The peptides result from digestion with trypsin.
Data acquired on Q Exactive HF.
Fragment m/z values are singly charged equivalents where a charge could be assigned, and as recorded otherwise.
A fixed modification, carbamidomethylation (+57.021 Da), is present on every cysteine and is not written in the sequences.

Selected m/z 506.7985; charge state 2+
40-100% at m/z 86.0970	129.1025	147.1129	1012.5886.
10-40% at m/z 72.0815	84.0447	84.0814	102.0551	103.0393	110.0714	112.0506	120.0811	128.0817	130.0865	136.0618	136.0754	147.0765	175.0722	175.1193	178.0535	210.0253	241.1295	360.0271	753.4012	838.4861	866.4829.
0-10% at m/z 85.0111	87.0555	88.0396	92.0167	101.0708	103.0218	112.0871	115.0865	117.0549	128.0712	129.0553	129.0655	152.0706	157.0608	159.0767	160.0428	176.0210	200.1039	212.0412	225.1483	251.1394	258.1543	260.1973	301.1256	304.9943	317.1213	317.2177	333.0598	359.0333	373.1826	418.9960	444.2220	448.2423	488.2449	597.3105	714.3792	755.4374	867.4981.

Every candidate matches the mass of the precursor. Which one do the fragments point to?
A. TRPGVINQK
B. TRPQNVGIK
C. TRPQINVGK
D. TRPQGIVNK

It is B, TRPQNVGIK.

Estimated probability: 0.99
Assignments:
ion	m/z
imm V	72.08
imm Q-NH3	84.04
imm K-NH3	84.08
imm L/I	86.10
imm N	87.06
imm Q	101.07
imm R-NH3	112.09
y1-H2O	129.10
y1-NH3	130.09
y1	147.11
b2-NH3	241.13
b2	258.15
y2	260.20
y3	317.22
b5	597.31
b7	753.40
y7	755.44
a8	838.49
b8	866.48
p	1012.59